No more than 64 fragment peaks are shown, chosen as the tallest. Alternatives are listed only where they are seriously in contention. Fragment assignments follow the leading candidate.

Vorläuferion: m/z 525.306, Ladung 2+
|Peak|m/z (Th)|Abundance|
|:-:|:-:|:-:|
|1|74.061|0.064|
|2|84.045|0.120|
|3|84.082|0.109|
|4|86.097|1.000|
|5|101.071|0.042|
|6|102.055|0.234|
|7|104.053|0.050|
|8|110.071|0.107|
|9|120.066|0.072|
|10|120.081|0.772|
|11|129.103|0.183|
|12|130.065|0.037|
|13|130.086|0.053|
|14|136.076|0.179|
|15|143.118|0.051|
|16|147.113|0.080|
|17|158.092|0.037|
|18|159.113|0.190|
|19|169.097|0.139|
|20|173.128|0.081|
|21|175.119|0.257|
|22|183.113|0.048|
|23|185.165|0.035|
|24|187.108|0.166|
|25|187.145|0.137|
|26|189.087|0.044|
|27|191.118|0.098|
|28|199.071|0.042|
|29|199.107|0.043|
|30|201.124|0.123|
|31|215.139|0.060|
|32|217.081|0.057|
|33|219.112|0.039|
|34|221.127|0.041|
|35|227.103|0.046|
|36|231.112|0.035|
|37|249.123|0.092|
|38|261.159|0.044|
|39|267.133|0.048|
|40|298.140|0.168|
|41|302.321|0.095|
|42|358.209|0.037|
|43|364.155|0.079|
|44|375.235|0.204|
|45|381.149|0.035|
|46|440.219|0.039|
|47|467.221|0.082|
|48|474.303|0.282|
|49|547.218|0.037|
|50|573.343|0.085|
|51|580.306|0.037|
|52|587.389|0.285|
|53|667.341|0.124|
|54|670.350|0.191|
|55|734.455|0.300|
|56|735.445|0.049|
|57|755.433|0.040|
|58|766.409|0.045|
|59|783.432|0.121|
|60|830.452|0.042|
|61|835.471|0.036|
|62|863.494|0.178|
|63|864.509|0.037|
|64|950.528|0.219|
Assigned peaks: 175.119 is y1 | 375.235 is y3 | 474.303 is y4 | 587.389 is y5 | 734.455 is y6 | 863.494 is y7 | 950.528 is y8 | 187.108 is b2 | 158.092 is y1-NH3 | 358.209 is y3-NH3 | 169.097 is b2-H2O | 298.140 is b3-H2O | 159.113 is a2 | 173.128 is int SL-CO | 183.113 is int SL-H2O | 189.087 is int SE-CO | 199.071 is int SE-H2O | 201.124 is int SL | 217.081 is int SE | 261.159 is int FL | 84.045 is imm(E-H2O) | 86.097 is imm(L/I) | 102.055 is imm(E) | 120.081 is imm(F)
Ranking:
1. VSEFLVSLR (prob. 0.99)
Monoisotopic mass: 1048.5917 Da
Explained intensity: 64%
Backbone bonds with an ion: 7 of 8
Source protein: Vacuolar protein sorting 35 (QR46_0253, A0A132P024)
Species: Giardia duodenalis
Neutral mass: 1048.597 Da

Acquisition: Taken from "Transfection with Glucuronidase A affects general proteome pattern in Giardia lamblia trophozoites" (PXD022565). Biological source: Giardia duodenalis assemblage B. The sample: strain: WBC6; material: trophozoites; genotype: wild type (untransfected); medium: modified TYI-S-33. Enzyme used for proteolysis: trypsin. Spectra were acquired by HCD fragmentation; the instrument was Q Exactive HF.